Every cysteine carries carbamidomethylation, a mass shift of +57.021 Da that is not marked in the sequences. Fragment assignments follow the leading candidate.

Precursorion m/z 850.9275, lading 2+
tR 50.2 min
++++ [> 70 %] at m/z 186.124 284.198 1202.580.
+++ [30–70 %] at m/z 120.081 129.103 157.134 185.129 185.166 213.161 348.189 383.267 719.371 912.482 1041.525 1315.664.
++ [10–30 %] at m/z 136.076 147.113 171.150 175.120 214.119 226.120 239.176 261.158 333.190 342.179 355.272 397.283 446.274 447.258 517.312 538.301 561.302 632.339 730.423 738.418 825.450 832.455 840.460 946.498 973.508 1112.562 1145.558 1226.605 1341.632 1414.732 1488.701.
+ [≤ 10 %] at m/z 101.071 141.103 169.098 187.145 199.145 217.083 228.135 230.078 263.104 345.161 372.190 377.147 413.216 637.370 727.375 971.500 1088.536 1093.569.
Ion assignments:
175.120 y1
538.301 y4
637.370 y5
738.418 y6
825.450 y7
912.482 y8
1041.525 y9
1112.562 y10
1226.605 y11
1341.632 y12
1488.701 y13
213.161 b2
1145.558 b11-18
185.166 a2
377.147 int(FDN)
120.081 immonium F
136.076 immonium Y
Best hit: IVFDNAESSTVSYIR
Probability correct: 0.99
PTMs: none
Calculated monoisotopic mass: 1699.8417 Da
Share of listed intensity explained: 29%
Backbone bonds with an ion: 11 of 14
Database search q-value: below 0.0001
Order not shown by the fragments: I1-V2, S12-I14

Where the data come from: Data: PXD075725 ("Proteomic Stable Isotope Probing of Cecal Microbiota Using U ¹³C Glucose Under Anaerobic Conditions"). Recorded for this sample: organism: mouse cecal microbiota; treatment: 100% U-13C glucose labelling; medium: deoxygenated M9 medium with 0.3 g/L sodium thioglycolate; setting: anaerobic incubation. Enzyme used for proteolysis: trypsin. MS2 spectra: HCD, acquired on Orbitrap Fusion Lumos.